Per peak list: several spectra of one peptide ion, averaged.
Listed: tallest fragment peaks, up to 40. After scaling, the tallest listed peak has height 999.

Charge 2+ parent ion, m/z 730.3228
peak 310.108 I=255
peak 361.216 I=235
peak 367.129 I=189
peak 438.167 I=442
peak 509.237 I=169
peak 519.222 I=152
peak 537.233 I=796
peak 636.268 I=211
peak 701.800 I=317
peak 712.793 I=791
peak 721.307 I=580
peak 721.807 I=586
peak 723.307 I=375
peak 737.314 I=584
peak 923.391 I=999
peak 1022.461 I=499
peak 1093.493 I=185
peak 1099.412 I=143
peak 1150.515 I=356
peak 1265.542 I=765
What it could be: {"GHN(+0.98)GAVWTC(+57.02)DVSR": "near certain"}
Modified residues: deamidation on N3 and carbamidomethylation on C9
Calculated monoisotopic mass: 1458.6310 Da
Stretches of unproven order: C9-D10, V11-R13
Matched peaks: {"y_3": 361.216, "y_5": 636.268, "y_6": 737.314, "y_7": 923.391, "y_8": 1022.461, "y_9": 1093.493, "y_10": 1150.515, "y_11": 1265.542, "y_12++": 701.800, "b_3": 310.108, "b_4": 367.129, "b_5": 438.167, "b_6": 537.233, "b_7": 723.307, "b_10": 1099.412, "b_6-H2O": 519.222, "a_6": 509.237, "parent-H2O++": 721.307, "parent-H2O++ iso1": 721.807}

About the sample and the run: The biological material was derived from Zea mays. Fragmentation was done with CID.